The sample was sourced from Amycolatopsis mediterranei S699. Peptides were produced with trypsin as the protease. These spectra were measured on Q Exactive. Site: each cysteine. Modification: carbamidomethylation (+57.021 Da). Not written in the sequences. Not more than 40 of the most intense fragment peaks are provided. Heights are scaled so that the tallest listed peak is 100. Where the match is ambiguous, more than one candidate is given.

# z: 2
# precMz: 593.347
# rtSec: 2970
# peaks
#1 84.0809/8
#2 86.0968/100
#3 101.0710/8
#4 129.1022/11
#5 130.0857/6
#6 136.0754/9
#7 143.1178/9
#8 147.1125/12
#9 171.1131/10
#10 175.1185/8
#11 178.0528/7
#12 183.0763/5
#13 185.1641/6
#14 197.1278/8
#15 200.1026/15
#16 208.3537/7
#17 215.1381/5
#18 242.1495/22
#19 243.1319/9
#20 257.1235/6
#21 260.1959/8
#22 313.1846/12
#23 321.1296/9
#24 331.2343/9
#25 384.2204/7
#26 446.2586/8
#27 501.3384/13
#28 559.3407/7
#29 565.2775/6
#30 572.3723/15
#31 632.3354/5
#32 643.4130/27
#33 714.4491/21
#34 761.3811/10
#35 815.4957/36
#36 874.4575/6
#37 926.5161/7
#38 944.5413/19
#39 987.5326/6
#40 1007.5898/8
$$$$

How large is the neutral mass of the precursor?
Neutral mass = 2 × (m/z − 1.00728) = 1184.679 Da.

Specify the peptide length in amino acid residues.
13 residues long.

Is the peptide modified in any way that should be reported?
Negative.

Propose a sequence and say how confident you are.
AGLETAAAGLAIK [0.99]

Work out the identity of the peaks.
84.0809 is immonium K-NH3, 86.0968 is immonium L/I, 101.0710 is a2, 129.1022 is y1-H2O, 130.0857 is y1-NH3, 143.1178 is int. GL-CO, 147.1125 is y1, 171.1131 is int. GL, 200.1026 is int. AAG, 215.1381 is int. LE-CO, 242.1495 is b3, 243.1319 is int. LE, 260.1959 is y2, 313.1846 is int. AAGL, 331.2343 is y3, 501.3384 is y5, 572.3723 is y6, 643.4130 is y7, 714.4491 is y8, 815.4957 is y9, 944.5413 is y10